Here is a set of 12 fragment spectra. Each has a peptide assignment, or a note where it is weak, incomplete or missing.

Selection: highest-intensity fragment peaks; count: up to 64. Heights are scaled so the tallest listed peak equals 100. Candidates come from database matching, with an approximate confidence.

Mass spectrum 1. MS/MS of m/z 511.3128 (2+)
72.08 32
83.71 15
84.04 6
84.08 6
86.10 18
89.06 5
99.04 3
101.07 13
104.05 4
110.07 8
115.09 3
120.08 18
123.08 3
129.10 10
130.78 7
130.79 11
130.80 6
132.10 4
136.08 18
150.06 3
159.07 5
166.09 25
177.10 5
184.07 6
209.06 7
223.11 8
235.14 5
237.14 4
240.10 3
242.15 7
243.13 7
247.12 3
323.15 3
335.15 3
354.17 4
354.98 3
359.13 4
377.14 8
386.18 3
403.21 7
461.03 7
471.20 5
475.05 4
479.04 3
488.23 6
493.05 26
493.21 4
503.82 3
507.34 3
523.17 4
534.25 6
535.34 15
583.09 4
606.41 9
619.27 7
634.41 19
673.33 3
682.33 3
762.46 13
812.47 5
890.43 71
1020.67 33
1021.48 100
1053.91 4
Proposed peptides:
1. RPAPLVQQL	medium
Fragment annotation: V immonium at 72.08; Q-17 immonium at 84.04; L/I immonium at 86.10; Q immonium at 101.07; y1 at 132.10; b2-17 at 237.14; y2-18 at 242.15; y2-17 at 243.13; a5 at 507.34; b5 at 535.34; a6 at 606.41; b6 at 634.41; b7 at 762.46

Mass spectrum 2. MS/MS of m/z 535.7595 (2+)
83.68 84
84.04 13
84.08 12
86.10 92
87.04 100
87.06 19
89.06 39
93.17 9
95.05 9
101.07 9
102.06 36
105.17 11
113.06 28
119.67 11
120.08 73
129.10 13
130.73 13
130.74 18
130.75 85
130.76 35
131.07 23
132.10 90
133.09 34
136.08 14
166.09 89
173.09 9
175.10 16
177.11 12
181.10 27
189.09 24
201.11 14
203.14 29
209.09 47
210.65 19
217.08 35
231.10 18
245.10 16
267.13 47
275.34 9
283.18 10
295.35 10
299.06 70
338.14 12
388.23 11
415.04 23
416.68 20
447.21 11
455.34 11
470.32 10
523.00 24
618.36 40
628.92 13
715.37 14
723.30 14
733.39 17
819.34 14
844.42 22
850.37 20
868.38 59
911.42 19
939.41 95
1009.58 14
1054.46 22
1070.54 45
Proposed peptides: unassigned

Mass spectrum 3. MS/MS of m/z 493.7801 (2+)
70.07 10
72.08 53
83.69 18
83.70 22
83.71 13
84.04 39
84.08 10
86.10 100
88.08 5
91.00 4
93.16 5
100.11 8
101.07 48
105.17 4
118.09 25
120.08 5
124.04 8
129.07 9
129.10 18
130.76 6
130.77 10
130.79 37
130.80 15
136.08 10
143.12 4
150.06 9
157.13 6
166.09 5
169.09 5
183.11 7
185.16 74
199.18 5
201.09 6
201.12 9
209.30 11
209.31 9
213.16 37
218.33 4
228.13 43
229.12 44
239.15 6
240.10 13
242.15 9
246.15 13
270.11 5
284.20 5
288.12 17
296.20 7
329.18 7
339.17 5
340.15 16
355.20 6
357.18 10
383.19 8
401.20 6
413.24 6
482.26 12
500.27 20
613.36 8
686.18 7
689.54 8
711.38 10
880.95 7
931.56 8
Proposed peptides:
1. IVAESLQQV	fairly high
From protein: Signal transducer and activator of transcription 1-alpha/beta (STAT1, P42224); Organism: Homo sapiens
Fragment annotation: V immonium at 72.08; E-18 immonium at 84.04; L/I immonium at 86.10; Q immonium at 101.07; y1 at 118.09; internal SL-18 at 183.11; a2 at 185.16; internal AE at 201.09; internal SL at 201.12; b2 at 213.16; y2-18 at 228.13; y2-17 at 229.12; internal LQ at 242.15; y2 at 246.15; internal AES-18 at 270.11; b3 at 284.20; internal AES at 288.12; internal SLQ at 329.18; y3-17 at 357.18; internal AESL at 401.20; b4 at 413.24; b5-18 at 482.26; b5 at 500.27; b6 at 613.36

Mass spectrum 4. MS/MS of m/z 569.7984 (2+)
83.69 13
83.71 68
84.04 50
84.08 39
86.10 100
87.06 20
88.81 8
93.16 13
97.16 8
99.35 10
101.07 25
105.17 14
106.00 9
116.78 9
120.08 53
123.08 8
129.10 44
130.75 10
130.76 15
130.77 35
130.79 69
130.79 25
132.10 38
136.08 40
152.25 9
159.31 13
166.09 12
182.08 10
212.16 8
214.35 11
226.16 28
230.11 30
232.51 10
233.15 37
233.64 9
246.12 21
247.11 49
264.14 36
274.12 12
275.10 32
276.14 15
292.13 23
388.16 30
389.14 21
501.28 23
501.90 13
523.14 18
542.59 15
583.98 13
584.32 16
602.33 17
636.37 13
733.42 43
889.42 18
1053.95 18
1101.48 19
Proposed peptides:
1. QYNPKFQTL	fairly high
Fragment annotation: Q-17 immonium at 84.04; K-17 immonium at 84.08; L/I immonium at 86.10; N immonium at 87.06; a1 at 101.07; F immonium at 120.08; y1 at 132.10; Y immonium at 136.08; y2 at 233.15; a2 at 264.14; b2-18 at 274.12; b2-17 at 275.10; b2 at 292.13; b3-18 at 388.16; b3-17 at 389.14; internal PKFQ at 501.28; internal PKFQT at 602.33; y5 at 636.37; y6 at 733.42; b7-17 at 889.42

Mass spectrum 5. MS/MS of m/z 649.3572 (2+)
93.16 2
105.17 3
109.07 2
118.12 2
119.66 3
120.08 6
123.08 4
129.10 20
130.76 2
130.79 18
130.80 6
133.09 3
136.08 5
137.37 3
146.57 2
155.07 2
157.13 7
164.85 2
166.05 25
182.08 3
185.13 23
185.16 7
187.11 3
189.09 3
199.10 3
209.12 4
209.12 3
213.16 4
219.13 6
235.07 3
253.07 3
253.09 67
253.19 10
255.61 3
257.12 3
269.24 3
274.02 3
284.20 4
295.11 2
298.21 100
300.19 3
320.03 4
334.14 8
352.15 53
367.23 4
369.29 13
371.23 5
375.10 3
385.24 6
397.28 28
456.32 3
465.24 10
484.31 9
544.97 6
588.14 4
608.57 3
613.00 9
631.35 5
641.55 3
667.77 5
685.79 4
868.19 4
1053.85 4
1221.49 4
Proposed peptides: unknown

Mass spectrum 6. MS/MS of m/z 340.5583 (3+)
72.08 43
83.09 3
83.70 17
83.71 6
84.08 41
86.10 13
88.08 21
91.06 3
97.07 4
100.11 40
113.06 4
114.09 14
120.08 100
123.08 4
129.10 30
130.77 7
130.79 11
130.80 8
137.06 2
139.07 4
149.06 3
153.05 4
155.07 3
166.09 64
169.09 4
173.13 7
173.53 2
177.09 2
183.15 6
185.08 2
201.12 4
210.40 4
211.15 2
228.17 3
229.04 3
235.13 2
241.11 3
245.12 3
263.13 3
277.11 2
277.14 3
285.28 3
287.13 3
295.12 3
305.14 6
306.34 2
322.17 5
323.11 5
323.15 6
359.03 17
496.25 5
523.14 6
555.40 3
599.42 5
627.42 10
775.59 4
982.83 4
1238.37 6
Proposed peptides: no peptide assigned

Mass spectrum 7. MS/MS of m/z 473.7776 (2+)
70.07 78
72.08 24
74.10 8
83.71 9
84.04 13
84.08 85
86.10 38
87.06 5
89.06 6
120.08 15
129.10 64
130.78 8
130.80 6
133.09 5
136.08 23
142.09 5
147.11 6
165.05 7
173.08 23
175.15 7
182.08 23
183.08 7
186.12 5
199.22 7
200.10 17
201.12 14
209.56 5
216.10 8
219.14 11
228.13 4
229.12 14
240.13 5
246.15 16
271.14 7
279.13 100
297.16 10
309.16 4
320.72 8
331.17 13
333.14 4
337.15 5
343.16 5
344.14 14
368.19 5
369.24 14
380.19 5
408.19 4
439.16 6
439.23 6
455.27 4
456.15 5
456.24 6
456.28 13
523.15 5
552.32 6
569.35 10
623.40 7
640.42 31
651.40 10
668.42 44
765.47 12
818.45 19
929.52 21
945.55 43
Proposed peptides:
1. KGIRNVPY	fairly high
From protein: Large ribosomal subunit protein eL31 (RPL31, P62899); Organism: Homo sapiens
Fragment annotation: P immonium at 70.07; V immonium at 72.08; K-17 immonium at 84.08; L/I immonium at 86.10; N immonium at 87.06; Y immonium at 136.08; y1 at 182.08; b2 at 186.12; y2 at 279.13; b5-17 at 552.32; b5 at 569.35; a6 at 640.42; b6-17 at 651.40; b6 at 668.42; b7 at 765.47; y7 at 818.45

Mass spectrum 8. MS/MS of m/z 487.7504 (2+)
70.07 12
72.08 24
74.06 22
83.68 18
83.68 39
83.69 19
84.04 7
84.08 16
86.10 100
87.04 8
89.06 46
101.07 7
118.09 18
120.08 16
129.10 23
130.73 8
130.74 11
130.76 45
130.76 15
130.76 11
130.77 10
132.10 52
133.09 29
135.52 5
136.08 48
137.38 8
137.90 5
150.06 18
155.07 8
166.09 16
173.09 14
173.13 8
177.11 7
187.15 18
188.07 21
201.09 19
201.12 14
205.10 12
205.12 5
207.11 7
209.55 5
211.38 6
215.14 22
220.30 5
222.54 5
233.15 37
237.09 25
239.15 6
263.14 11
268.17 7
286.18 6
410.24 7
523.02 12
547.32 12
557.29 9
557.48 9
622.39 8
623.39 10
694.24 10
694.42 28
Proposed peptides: not identified

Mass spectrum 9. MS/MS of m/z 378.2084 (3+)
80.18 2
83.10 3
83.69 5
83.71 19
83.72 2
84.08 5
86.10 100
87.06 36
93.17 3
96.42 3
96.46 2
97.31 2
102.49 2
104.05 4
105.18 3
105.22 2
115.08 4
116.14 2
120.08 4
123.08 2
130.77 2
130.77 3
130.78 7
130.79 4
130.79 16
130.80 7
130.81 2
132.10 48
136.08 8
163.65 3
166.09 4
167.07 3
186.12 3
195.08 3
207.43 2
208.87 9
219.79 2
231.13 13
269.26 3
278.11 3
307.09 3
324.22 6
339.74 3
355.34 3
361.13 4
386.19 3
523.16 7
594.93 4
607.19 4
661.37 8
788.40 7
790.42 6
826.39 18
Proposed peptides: none found

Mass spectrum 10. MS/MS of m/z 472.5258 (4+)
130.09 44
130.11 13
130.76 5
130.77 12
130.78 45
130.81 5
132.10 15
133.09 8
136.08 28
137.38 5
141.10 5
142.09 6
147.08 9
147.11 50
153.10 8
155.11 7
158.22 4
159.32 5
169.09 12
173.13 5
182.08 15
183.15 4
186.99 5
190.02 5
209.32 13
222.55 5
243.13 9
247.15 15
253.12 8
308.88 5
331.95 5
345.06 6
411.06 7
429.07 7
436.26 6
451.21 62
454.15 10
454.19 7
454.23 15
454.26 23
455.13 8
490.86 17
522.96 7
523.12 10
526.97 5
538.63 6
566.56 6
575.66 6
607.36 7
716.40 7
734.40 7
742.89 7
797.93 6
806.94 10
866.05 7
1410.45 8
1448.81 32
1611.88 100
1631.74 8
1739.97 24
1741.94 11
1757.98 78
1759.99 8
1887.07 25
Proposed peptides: no reliable match

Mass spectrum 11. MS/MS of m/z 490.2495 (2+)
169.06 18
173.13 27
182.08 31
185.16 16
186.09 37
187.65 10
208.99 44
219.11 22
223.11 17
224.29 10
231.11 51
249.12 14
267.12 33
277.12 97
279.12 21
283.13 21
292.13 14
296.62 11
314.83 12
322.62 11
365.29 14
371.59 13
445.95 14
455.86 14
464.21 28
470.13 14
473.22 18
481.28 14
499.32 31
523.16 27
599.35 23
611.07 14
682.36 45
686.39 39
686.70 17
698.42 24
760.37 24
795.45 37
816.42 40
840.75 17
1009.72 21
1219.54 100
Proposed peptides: none found

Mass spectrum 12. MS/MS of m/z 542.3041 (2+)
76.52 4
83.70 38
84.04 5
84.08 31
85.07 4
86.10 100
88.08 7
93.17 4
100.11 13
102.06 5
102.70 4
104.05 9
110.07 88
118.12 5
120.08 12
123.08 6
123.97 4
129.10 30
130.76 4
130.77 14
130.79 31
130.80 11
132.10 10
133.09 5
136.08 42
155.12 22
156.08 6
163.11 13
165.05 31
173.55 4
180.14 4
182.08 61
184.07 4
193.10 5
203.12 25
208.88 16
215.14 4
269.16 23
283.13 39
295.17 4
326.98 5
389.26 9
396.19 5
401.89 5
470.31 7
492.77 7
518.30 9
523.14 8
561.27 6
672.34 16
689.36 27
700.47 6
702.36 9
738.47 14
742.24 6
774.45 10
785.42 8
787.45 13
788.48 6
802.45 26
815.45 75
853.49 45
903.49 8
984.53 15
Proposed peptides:
1. VMDTRVIHI	fairly high
From protein: Cyclic AMP-dependent transcription factor ATF-6 beta (ATF6B, Q99941); Organism: Homo sapiens
Fragment annotation: L/I immonium at 86.10; M immonium at 104.05; H immonium at 110.07; y1 at 132.10; a2 at 203.12; y2 at 269.16; internal TRVI at 470.31; y8^2 at 492.77; b6 at 702.36; y6 at 738.47; a7 at 787.45; b7 at 815.45; y7 at 853.49; y8 at 984.53

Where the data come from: The sample was prepared from Homo sapiens. The study sought tumor-specific antigens for an anti-leukemia vaccine by deep profiling of MHC class I-presented peptides from primary acute myeloid leukemia samples of 19 patients. Immunopeptidomes were searched against personalized canonical proteomes derived from each patient's RNA sequencing. One patient sample was expanded as a xenograft tumor in immunodeficient mice. The peptides under study were measured in the absence of a protease digestion step. The mass spectrometer used for acquisition was Q Exactive HF.